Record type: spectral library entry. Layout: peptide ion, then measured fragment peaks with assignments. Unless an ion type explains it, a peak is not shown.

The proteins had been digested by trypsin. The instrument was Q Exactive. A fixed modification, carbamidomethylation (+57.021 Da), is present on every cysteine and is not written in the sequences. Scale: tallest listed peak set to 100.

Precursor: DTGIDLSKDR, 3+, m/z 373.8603
1004.528 100 (y9)
175.119 36 (y1)
733.383 24 (y6)
505.272 21 (y4)
618.354 12 (y5)
189.087 12 (a2)
112.087 12 (imm(R-NH3))
158.093 7 (y1-NH3)
367.195 5 (y6^2)
418.243 5 (y3)
290.146 5 (y2)
452.249 3 (y8^2)
309.683 2 (y5^2)
157.109 2 (y1-H2O)
716.363 2 (y6-NH3)
253.140 1 (y4^2)
256.094 1 (b3-H2O)
ID confidence: 0.99

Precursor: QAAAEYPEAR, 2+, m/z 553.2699
136.076 100 (imm(Y))
906.427 52 (y8)
175.119 42 (y1)
472.253 25 (y4)
635.313 23 (y5)
112.088 22 (imm(R-NH3))
182.093 21 (b2-H2O)
246.156 21 (y2)
254.114 20 (b3-NH3)
309.156 19 (y5-H2O^2)
172.108 18 (a2)
158.093 17 (y1-NH3)
835.389 11 (y7)
101.071 9 (a1)
253.130 8 (b3-H2O)
200.104 8 (b2)
764.351 7 (y6)
183.077 7 (b2-NH3)
102.056 7 (imm(E))
455.225 5 (y4-NH3)
325.150 5 (b4-NH3)
ID confidence: 0.99